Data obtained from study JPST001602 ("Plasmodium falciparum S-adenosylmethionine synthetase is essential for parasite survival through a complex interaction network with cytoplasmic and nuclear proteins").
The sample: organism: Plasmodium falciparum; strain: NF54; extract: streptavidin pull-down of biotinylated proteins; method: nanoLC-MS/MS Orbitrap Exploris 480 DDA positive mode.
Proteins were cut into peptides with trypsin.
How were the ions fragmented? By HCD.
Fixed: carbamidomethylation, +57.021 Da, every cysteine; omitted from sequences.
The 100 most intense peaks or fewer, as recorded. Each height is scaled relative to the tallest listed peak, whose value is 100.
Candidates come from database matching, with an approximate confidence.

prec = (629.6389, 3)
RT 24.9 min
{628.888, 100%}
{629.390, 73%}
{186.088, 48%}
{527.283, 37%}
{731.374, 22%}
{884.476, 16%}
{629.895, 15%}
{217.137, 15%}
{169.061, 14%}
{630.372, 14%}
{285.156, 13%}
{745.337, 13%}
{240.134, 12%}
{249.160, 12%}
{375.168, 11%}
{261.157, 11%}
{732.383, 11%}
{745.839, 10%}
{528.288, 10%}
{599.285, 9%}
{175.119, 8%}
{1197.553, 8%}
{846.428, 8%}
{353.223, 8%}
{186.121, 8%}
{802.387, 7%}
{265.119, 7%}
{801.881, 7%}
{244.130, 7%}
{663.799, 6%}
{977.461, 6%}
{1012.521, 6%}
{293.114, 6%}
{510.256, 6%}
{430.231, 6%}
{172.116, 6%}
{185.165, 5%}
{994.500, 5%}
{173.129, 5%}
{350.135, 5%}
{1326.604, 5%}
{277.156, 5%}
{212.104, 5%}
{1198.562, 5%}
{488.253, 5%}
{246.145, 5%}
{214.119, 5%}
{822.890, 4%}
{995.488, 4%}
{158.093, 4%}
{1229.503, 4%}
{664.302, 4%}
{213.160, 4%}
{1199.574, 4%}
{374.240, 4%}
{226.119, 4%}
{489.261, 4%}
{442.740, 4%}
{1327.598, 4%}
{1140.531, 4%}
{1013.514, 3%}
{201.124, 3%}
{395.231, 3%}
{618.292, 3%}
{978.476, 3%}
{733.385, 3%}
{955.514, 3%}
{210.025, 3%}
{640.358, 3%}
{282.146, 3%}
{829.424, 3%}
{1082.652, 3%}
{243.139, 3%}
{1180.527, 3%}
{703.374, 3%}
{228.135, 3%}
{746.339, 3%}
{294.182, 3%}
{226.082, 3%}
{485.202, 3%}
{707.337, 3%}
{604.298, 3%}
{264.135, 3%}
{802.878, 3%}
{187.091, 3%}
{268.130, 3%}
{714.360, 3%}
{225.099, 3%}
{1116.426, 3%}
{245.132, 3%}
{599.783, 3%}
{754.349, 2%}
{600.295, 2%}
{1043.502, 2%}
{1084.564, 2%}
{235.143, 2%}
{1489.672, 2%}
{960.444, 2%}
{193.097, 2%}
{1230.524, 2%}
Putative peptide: ANVLYEGYMNKDDINK
Posterior probability: 0.99
Molecular formula: C82H127N21O28S
Theoretical neutral mass: 1885.8880 Da
Mass error: +3.6 ppm
Intensity explained: 29%
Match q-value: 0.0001
Measured neutral mass: 1885.895 Da
Fragment annotation: 261.157 y2, 374.240 y3, 604.298 y5, 846.428 y7, 977.461 y8, 1140.531 y9, 1197.553 y10, 599.285 y10++, 1326.604 y11, 663.799 y11++, 1489.672 y12, 745.337 y12++, 801.881 y13++, 186.088 b2, 285.156 b3, 244.130 y2-NH3, 960.444 y8-NH3, 1180.527 y10-NH3, 169.061 b2-NH3, 268.130 b3-NH3, 158.093 a2, 350.135 int YEG, 187.091 b2 M+1, 245.132 y2-NH3 M+1, 599.783 y10++ M+1, 664.302 y11++ M+1, 745.839 y12++ M+1, 746.339 y12++ M+2, 802.387 y13++ M+1, 1198.562 y10 M+1, 1199.574 y10 M+2, 1327.598 y11 M+1